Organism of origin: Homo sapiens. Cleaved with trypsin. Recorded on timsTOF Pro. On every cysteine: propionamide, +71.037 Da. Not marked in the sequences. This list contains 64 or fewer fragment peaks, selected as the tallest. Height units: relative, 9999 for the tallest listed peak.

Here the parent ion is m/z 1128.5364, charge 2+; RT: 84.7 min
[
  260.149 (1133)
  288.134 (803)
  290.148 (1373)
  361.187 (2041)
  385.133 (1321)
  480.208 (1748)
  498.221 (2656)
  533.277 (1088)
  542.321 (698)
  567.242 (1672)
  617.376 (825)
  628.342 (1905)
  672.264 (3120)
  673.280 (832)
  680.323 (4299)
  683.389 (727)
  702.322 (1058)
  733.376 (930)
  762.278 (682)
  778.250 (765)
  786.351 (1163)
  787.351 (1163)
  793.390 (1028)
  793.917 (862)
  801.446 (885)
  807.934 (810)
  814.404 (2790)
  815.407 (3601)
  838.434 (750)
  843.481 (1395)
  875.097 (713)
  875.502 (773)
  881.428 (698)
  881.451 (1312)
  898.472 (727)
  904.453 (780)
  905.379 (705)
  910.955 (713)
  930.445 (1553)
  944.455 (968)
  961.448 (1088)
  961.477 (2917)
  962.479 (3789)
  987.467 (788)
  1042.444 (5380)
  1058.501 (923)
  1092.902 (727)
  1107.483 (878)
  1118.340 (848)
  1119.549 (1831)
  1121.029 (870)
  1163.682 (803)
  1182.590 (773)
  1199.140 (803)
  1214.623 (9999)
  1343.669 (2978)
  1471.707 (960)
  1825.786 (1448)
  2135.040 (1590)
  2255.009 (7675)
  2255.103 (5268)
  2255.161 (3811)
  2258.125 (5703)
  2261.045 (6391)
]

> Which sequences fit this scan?
(pyro)-QDGTLCLQEPGVFPQEVADR
ID confidence: 99%

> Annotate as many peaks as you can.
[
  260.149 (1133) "?"
  288.134 (803) "?"
  290.148 (1373) "y2"
  361.187 (2041) "y3"
  385.133 (1321) "b4"
  480.208 (1748) "b5-H2O"
  498.221 (2656) "b5"
  533.277 (1088) "?"
  542.321 (698) "?"
  567.242 (1672) "?"
  617.376 (825) "?"
  628.342 (1905) "?"
  672.264 (3120) "b6"
  673.280 (832) "?"
  680.323 (4299) "?"
  683.389 (727) "?"
  702.322 (1058) "?"
  733.376 (930) "?"
  762.278 (682) "?"
  778.250 (765) "?"
  786.351 (1163) "?"
  787.351 (1163) "?"
  793.390 (1028) "?"
  793.917 (862) "?"
  801.446 (885) "?"
  807.934 (810) "?"
  814.404 (2790) "y7"
  815.407 (3601) "?"
  838.434 (750) "?"
  843.481 (1395) "?"
  875.097 (713) "?"
  875.502 (773) "?"
  881.428 (698) "?"
  881.451 (1312) "?"
  898.472 (727) "?"
  904.453 (780) "?"
  905.379 (705) "?"
  910.955 (713) "?"
  930.445 (1553) "?"
  944.455 (968) "y8-NH3"
  961.448 (1088) "?"
  961.477 (2917) "y8"
  962.479 (3789) "?"
  987.467 (788) "?"
  1042.444 (5380) "b9"
  1058.501 (923) "?"
  1092.902 (727) "?"
  1107.483 (878) "?"
  1118.340 (848) "?"
  1119.549 (1831) "precursor-H2O++"
  1121.029 (870) "?"
  1163.682 (803) "?"
  1182.590 (773) "?"
  1199.140 (803) "?"
  1214.623 (9999) "y11"
  1343.669 (2978) "y12"
  1471.707 (960) "y13"
  1825.786 (1448) "?"
  2135.040 (1590) "?"
  2255.009 (7675) "?"
  2255.103 (5268) "?"
  2255.161 (3811) "?"
  2258.125 (5703) "?"
  2261.045 (6391) "?"
]

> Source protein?
Protein zyg-11 homolog B (ZYG11B, Q9C0D3), residues 38 to 57.